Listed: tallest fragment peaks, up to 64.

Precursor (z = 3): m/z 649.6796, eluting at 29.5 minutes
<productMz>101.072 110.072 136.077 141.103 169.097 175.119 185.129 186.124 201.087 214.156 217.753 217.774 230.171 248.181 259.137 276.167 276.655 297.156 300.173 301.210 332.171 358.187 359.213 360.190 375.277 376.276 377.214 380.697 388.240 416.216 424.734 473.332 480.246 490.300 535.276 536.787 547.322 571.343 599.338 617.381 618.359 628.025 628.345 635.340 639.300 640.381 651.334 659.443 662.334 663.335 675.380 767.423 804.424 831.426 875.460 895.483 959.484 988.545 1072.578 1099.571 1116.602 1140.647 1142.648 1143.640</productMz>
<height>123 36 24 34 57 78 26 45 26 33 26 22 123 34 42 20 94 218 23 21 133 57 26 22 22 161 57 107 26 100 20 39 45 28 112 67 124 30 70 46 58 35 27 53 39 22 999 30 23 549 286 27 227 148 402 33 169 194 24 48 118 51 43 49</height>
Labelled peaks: y1 +R at 175.12; y2 +T at 276.17; y3 +T at 377.21; y4 +I at 490.30; y5 +G at 547.32; y6 +A at 618.36; y7 +G at 675.38; y8 +E at 804.42; y9 +A at 875.46; y10 +I at 988.55; y11 +Q at 1116.60; b1 +[+229.1629]-A at 301.21; b2 +S at 388.24; b3 +M[+15.9949] at 535.28; b4 +Q at 663.34; b6 +PA at 831.43; b7 +Q at 959.48; b8 +I at 1072.58; y3-NH3 at 360.19; y11-NH3 at 1099.57; b4-CH4SO at 599.34; b6-CH4SO at 767.42; b7-CH4SO at 895.48; a4 at 635.34; p-CH4SO^3 at 628.35; internal-PA-CO at 141.10; internal-PA at 169.10; internal-IA at 185.13; internal-AE at 201.09; internal-QPA at 297.16; imm. Q at 101.07; whole tag at 230.17
Likeliest peptide: [+229.1629]-ASM[+15.9949]QPAQIAEGAGITTR (confidence 99%)
Modifications: a TMT 6/10/11-plex tag on the N-terminus and oxidation on M3; Calculated mass: 1946.0094 Da; Intensity explained: 58%; Cleavages seen: 15 of 16; Protein: Nuclear mitotic apparatus protein 1 (Numa1, F1LW91); Organism: Rattus norvegicus; Residues whose order the peaks leave open: P5-A6

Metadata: Derived from Rattus norvegicus. The sample: material: adenohypophysis; multiplexed conditions: negative control and GnRH (gonadorelin) treated. Proteins were subjected to digestion with trypsin. Fragment spectra were generated by HCD and measured on Q Exactive HF.